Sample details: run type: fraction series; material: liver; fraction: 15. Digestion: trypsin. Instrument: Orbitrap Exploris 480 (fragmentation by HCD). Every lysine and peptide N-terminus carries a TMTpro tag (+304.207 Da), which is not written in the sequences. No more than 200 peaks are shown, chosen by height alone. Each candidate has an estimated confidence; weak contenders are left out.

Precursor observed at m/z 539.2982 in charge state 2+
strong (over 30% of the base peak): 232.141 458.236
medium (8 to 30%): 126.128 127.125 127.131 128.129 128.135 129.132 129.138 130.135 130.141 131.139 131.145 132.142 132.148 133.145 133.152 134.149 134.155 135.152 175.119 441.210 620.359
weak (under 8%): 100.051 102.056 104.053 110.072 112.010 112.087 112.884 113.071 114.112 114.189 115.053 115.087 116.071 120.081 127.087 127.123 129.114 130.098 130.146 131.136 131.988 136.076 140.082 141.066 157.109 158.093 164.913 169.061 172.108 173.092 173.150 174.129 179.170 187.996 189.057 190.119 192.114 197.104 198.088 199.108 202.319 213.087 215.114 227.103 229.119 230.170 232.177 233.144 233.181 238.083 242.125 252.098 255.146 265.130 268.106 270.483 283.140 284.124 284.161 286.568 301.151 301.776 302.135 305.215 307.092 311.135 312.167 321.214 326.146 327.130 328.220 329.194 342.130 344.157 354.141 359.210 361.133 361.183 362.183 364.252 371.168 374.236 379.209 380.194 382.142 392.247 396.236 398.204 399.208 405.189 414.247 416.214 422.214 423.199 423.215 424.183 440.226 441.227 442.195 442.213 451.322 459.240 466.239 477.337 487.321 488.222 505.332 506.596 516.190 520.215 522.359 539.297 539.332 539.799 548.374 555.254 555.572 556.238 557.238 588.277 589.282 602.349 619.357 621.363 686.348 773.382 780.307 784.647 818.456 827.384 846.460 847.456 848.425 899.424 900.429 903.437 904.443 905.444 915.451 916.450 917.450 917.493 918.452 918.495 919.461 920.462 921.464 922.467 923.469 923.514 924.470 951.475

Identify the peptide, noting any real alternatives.
SLDPEGR
Confidence in the match: high

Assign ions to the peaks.
102.056 imm E
112.087 imm R-NH3
126.128 reporter
127.123 reporter
127.125 reporter
127.131 reporter
128.129 reporter
128.135 reporter
129.114 imm R
129.132 reporter
129.138 reporter
130.135 reporter
130.141 reporter
130.146 reporter
131.136 reporter
131.139 reporter
131.145 reporter
132.142 reporter
132.148 reporter
133.145 reporter
133.152 reporter
134.149 reporter
134.155 reporter
135.152 reporter
157.109 y1-H2O
158.093 y1-NH3
175.119 y1
199.108 internal PE-CO
213.087 internal DP
215.114 y2-NH3
227.103 internal PE
229.119 internal LD
232.141 y2
233.144 y2 isotope
284.124 internal PEG
305.215 intact tag
342.130 internal DPE
344.157 y3-NH3
361.183 y3
362.183 y3 isotope
364.252 a1
392.247 b1
440.226 y4-H2O
441.210 y4-NH3
441.227 y4-H2O isotope
442.213 y4-NH3 isotope
458.236 y4
459.240 y4 isotope
477.337 a2
487.321 b2-H2O
505.332 b2
539.297 prec++
539.799 prec++ isotope
555.254 y5-H2O
556.238 y5-NH3
557.238 y5-NH3 isotope
602.349 b3-H2O
620.359 b3
621.363 b3 isotope
686.348 y6
818.456 a5
846.460 b5
847.456 b5 isotope

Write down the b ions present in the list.
b1, b2, b3 and b5.

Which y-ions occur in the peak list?
y1, y2, y3, y4 and y6.

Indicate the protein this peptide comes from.
TBC1 domain family member 15 (Tbc1d15, Q9CXF4), residues 308 to 314.

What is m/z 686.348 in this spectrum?
That's y6 at m/z 686.348, in other words the last 6 residues (LDPEGR), charge 1+.